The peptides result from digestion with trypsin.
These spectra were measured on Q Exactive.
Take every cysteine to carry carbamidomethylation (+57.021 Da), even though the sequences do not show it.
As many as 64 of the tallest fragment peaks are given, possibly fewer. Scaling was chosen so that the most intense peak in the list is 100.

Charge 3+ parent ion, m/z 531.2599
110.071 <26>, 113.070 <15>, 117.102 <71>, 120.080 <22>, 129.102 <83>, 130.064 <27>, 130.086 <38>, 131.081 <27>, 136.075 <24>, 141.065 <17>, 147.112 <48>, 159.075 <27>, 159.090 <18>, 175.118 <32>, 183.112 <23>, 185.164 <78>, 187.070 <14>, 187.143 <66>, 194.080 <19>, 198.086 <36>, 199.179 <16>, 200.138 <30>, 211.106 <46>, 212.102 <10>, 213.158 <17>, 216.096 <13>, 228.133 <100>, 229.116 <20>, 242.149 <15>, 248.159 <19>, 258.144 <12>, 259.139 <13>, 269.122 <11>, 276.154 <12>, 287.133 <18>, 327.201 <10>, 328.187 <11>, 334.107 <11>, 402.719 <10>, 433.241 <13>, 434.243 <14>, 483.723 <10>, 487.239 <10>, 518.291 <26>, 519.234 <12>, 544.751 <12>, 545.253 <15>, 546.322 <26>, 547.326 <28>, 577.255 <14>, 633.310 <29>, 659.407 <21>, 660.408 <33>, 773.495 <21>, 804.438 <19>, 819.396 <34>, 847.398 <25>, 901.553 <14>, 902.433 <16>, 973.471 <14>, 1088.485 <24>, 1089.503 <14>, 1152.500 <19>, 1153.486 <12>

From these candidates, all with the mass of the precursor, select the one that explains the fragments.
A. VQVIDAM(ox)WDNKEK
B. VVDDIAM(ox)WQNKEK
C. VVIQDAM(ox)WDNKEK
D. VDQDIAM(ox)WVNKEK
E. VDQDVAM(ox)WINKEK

Candidate A.

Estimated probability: 99%
Assigned peaks: {"y1": 147.11, "y2": 276.15, "y4": 518.29, "y5": 633.31, "y6": 819.40, "y7^2+": 483.72, "y8^2+": 519.23, "y9": 1152.50, "b2": 228.13, "b3": 327.20, "y1-H2O": 129.10, "y1-NH3": 130.09, "y2-H2O": 258.14, "y7-CH4SO": 902.43, "y8-CH4SO": 973.47, "y8-CH4SO^2+": 487.24, "b2-NH3": 211.11, "a2": 200.14, "VID internal": 328.19, "DAM(ox) internal": 334.11, "Imm-W": 159.09}
Probable co-eluting peptide: GTGALLLNATK/2 at m/z 529.81, with b2 159.08, b3 216.10, y2 248.16, b4 287.13, y4 433.24, y5 546.32, y6 659.41